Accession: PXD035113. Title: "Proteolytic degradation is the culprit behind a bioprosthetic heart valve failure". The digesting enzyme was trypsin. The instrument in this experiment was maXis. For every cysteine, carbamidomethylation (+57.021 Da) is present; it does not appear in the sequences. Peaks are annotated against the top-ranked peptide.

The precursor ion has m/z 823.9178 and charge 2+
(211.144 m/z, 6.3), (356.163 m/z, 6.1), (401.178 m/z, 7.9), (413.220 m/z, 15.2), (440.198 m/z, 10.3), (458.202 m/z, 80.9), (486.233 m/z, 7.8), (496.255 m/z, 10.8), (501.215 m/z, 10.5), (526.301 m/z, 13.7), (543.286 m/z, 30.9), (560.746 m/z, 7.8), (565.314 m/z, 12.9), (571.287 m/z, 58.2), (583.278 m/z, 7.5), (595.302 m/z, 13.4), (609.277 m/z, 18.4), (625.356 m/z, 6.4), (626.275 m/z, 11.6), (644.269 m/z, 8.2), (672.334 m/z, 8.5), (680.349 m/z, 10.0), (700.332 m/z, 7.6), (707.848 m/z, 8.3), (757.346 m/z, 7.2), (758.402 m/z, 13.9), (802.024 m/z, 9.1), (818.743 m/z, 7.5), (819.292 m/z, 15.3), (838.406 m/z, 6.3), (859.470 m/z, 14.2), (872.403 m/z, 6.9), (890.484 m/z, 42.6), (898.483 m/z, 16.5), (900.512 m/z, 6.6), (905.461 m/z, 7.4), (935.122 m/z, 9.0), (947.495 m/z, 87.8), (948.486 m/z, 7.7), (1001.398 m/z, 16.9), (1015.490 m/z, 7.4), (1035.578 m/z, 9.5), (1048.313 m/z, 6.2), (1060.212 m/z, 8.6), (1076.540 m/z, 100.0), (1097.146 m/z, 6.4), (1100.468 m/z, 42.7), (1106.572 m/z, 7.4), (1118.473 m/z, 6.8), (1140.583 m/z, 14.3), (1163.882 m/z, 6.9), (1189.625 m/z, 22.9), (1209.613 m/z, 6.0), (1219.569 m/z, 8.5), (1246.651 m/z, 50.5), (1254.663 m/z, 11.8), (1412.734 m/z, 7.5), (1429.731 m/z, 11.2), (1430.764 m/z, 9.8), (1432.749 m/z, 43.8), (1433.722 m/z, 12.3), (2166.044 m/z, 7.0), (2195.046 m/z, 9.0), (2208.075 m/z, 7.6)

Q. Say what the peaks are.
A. y5 (565.31); y6 (680.35); y8 (890.48); y9 (947.50); y10 (1076.54); y11 (1189.63); y12 (1246.65); y13 (1432.75); b3 (401.18); b4 (458.20); b5 (571.29); b6 (700.33); b7 (757.35); y13-H2O++ (707.85); b4-H2O (440.20); a6 (672.33); internal PI (211.14); internal WGIE (486.23)

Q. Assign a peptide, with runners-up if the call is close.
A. DVWGIEGPIDAAFTR [probable, 90%]

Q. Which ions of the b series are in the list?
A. b3, b4, b5, b6 and b7.